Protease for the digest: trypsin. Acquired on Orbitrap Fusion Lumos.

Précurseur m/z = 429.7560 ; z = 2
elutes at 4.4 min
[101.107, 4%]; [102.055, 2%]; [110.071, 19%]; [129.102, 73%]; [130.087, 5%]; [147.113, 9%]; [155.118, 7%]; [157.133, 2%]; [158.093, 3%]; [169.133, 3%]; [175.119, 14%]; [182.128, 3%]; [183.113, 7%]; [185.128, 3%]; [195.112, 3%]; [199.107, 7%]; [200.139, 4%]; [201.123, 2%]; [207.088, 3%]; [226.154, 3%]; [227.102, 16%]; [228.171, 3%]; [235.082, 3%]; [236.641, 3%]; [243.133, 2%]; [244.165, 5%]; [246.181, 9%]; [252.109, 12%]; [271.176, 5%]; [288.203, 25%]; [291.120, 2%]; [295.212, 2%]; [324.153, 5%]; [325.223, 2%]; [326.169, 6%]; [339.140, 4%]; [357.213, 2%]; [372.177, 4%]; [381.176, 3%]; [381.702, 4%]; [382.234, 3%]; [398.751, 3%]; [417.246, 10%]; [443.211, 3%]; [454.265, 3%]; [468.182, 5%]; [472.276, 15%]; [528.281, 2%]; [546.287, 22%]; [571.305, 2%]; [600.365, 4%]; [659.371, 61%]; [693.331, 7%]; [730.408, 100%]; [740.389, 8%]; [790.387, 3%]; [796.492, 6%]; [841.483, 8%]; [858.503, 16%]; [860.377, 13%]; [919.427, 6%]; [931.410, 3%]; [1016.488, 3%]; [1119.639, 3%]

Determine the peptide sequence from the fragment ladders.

For the precursor at m/z 429.7560 in charge state 2+, the neutral mass is 857.497 Da.

Start at 19.018 (water plus a proton) and follow the y series from the C-terminus:
y1 175.119: +156.101 = R
y2 288.203: +113.084 = L/I
y3 417.246: +129.043 = E
y4 546.287: +129.041 = E
y5 659.371: +113.084 = L/I
y6 730.408: +71.037 = A
Delta (MH+ - last y): 128.10 = K

The b series goes from the N-terminus, and its starting value is a proton (1.007):
b2 200.139: +199.132 = maybe A + K; order not shown
b? 571.305: +371.166 = a gap that this step does not resolve
(MH+ - H2O) less the final b ion: 269.19 = maybe L/I + R; order not shown

matched_peptide = KALEELR; calculated_mass = 857.497 Da. The ladders do not distinguish L from I.

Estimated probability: 99%
Ion assignments:
730.408	y6
659.371	y5
288.203	y2
546.287	y4
858.503	prec
175.119	y1
417.246	y3
183.113	b2-NH3
271.176	y2-NH3
372.177	int. LEE
101.107	a1
200.139	b2
158.093	y1-NH3
182.128	b2-H2O
443.211	int. ALEE
185.128	int. AL
243.133	int. LE
157.133	int. AL-CO
571.305	b5
295.212	b3-H2O
102.055	Imm-E
528.281	y4-H2O